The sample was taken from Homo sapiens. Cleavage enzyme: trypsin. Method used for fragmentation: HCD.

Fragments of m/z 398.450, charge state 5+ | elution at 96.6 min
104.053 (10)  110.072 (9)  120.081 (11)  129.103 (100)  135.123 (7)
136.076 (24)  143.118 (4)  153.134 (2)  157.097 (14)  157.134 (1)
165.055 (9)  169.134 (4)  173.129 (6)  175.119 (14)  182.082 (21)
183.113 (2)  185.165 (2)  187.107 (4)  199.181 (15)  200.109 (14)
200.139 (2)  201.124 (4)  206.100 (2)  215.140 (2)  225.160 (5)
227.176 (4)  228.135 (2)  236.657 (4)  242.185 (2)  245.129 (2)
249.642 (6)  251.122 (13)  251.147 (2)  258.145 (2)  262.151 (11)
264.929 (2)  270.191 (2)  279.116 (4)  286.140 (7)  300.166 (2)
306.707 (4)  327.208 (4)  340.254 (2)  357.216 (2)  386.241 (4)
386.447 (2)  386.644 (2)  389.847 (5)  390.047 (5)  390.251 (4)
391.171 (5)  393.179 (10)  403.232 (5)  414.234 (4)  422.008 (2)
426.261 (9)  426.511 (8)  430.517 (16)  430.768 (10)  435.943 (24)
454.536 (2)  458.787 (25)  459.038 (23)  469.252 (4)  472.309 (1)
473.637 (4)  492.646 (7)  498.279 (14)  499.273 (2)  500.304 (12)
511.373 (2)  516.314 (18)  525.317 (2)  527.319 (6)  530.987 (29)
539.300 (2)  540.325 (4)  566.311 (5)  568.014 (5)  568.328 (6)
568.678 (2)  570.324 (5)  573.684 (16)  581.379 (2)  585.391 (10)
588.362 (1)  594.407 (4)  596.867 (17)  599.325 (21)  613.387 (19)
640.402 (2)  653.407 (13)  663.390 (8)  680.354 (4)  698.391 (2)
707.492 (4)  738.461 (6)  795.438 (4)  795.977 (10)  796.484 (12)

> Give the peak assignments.
imm. H (110.072); a1 (129.103); b1 (157.097); int. VT-CO (173.129); y1 (175.119); int. VT-H2O (183.113); int. LI-CO (199.181); y3 2+ (200.109); int. VT (201.124); int. LI (227.176); a2 (242.185); y2-NH3 (245.129); y4 2+ (249.642); y2 (262.151); int. IR (270.191); int. DGL (286.140); y5 2+ (300.166); int. IKD (357.216); int. IKDG (414.234); y11 3+ (435.943); y12 3+ (473.637); y13 3+ (492.646); y4 (498.279); int. IIRK (511.373); y14 3+ (530.987); y9 2+ (540.325); b5 (570.324); y15 3+ (573.684); y10-NH3 2+ (588.362); y10 2+ (596.867); y5 (599.325); y11 2+ (653.407); y6 (698.391); y13 2+ (738.461); y7 (795.438); y14 2+ (795.977); b7 (796.484)

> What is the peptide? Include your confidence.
{"(+43.01)-LIKDGLIIRKPVTVHSR": "confident, 99%"}

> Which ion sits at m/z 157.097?
You are looking at b1 at m/z 157.097, which corresponds to the first residue (L), charge 1+.

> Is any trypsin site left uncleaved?
2: after K3 and R9.

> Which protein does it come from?
Large ribosomal subunit protein eL19 (RPL19, P84098), residues 44 to 60.